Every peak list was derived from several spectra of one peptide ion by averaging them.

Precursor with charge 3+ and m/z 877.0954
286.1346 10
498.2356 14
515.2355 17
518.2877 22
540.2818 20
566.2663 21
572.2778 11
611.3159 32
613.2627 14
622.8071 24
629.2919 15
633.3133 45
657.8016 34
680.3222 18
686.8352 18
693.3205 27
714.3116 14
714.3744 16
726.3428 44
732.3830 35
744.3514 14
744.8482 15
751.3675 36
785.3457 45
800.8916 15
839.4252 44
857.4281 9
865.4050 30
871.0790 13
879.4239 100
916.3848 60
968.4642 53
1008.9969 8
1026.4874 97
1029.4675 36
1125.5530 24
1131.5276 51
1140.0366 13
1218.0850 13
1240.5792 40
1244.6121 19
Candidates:
1. GHGVFDTAMILDGALYELDAHLDR, 99%
Formula: C116H177N31O37S | Theoretical neutral mass: 2628.2642 Da | Bond coverage: 18 of 23
What each peak is: b_9 = 916.38 | y_8 = 968.46 | y_9 = 1131.53 | b_8 = 785.35 | y_6 = 726.34 | y_7 = 839.43 | b_10 = 1029.47 | b_13++ = 657.80 | y_5 = 611.32 | b_14++ = 693.32 | y_10++ = 622.81 | y_9++ = 566.27 | y_4 = 540.28 | y_10 = 1244.61 | y_12++ = 686.84 | b_10++ = 515.24 | b_12++ = 629.29 | y_14++ = 800.89 | y_13++ iso1 = 744.85 | y_13++ = 744.35 | b_7 = 714.31 | b_6 = 613.26 | b_5 = 498.24 | y_20++ = 1140.04 | y_22++ = 1218.09 | precursor-H2O+++ = 871.08 | int(LDG) = 286.13 | y_15++ = 857.43 | y_18++ = 1009.00

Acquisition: Species of origin: Zea mays. The experiment used CID for fragmentation.